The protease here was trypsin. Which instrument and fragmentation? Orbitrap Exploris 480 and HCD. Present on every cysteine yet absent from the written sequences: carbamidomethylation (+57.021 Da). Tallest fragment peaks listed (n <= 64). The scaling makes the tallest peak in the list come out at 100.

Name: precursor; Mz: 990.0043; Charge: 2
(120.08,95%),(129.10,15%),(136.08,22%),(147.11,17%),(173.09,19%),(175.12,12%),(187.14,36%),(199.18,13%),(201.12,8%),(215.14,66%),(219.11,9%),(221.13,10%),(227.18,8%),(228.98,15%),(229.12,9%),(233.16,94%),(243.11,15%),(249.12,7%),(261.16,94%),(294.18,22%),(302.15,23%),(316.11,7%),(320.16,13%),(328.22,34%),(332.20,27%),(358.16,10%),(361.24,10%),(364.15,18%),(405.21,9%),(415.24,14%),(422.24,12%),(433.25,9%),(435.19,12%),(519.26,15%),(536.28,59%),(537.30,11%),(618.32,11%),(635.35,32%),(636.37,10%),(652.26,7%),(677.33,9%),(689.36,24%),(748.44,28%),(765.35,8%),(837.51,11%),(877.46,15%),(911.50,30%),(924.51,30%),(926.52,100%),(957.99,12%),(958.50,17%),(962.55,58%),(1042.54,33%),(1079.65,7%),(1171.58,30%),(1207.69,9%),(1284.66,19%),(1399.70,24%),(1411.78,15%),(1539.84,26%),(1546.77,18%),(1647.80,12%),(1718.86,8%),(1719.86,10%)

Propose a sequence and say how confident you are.
LFATFDLEMYLVNQFK
Conf.: high
Not ruled out: n/a

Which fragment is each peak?
ion	m/z
y1	147.11
y2	294.18
y3	422.24
y4	536.28
y5	635.35
y6	748.44
y7	911.50
y8	1042.54
y9	1171.58
y10	1284.66
y11	1399.70
y12	1546.77
y13	1647.80
y14	1718.86
b2	261.16
b3	332.20
b4	433.25
y1-H2O	129.10
y3-NH3	405.21
y4-NH3	519.26
y5-NH3	618.32
b4-H2O	415.24
b6-H2O	677.33
a2	233.16
int(AT)	173.09
int(DL-CO)	201.12
int(FA)	219.11
int(TF-CO)	221.13
int(DL)	229.12
int(NQ)	243.11
int(TF)	249.12
int(FAT-H2O)	302.15
int(FAT)	320.16
int(DLE)	358.16
int(TFD)	364.15
int(ATFD)	435.19
imm. F	120.08
imm. Y	136.08
y14 isotope	1719.86

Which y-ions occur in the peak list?
y1, y2, y3, y4, y5, y6, y7, y8, y9, y10, y11, y12, y13 and y14.

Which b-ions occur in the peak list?
b2, b3 and b4.

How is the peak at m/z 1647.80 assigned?
m/z 1647.80 corresponds to y13, i.e. the last 13 residues (TFDLEMYLVNQFK), charge 1+.

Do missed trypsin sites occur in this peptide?
None.